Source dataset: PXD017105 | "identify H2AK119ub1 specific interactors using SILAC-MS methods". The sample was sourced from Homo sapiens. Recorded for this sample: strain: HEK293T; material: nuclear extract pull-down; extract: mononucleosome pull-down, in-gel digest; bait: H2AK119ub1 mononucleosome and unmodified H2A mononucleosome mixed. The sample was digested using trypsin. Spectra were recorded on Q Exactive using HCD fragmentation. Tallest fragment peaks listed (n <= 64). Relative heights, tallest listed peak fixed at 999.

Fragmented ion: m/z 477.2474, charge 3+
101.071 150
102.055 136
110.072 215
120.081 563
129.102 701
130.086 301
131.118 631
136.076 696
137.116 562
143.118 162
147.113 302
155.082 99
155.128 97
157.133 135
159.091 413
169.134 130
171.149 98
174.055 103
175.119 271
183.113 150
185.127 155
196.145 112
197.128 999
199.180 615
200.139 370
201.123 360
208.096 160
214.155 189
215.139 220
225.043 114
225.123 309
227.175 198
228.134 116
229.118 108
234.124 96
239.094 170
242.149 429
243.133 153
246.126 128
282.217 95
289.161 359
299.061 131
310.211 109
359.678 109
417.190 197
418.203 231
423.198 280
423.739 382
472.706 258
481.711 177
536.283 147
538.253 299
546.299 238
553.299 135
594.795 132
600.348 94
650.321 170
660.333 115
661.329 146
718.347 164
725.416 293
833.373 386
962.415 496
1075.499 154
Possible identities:
- LQLLEDD[Carbamidomethyl]KENR	moderate
- LQLLED[Carbamidomethyl]DKENR	very weak
The doubt is over which residue is modified.
Protein match: Poly [ADP-ribose] polymerase 1 (PARP1, P09874); Position in protein: 572-582; Neutral mass: 1428.720 Da
What each peak is (first sequence):
  101.071 immonium Q
  102.055 immonium E
  175.119 y1
  214.155 a2
  225.123 b2-NH3
  242.149 b2
  289.161 y2
  359.678 y5^2
  417.190 y6^2
  418.203 y3
  472.706 y7-H2O^2
  481.711 y7^2
  538.253 y8^2
  546.299 y4
  594.795 y9^2
  718.347 y5
  833.373 y6
  962.415 y7
  1075.499 y8